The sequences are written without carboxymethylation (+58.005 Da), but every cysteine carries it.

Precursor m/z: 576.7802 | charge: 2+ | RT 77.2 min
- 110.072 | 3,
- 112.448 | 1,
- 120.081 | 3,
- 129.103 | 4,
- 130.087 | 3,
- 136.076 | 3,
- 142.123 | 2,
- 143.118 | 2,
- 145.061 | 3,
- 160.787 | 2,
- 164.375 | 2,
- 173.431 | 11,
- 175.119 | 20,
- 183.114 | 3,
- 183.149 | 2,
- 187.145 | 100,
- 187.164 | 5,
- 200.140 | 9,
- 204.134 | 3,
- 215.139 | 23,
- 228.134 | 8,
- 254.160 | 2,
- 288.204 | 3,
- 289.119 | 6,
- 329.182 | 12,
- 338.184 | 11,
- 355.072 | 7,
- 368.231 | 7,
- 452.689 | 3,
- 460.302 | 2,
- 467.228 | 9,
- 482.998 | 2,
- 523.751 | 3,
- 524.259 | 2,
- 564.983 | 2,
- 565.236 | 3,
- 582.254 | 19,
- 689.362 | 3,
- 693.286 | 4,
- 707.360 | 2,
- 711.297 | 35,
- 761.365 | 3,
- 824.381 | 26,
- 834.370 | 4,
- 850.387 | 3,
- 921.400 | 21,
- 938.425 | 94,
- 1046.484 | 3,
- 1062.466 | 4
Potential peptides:
1. TLNLEDEYR (50%)
2. TLNIEDEYR (50%)
I/L variants: identical fragment masses.
Observed mass: 1151.546 Da
Matched peaks under the best match: 175.119 (y1), 338.184 (y2), 467.228 (y3), 582.254 (y4), 711.297 (y5), 824.381 (y6), 938.425 (y7), 215.139 (b2), 329.182 (b3), 693.286 (y5-H2O), 921.400 (y7-NH3), 187.145 (a2), 200.140 (internal LN-CO), 228.134 (internal LN), 136.076 (imm Y)

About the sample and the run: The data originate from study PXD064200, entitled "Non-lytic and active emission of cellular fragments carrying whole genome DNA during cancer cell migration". Sample source (organism): Mus musculus. Protease used: trypsin. The data come from Orbitrap Fusion.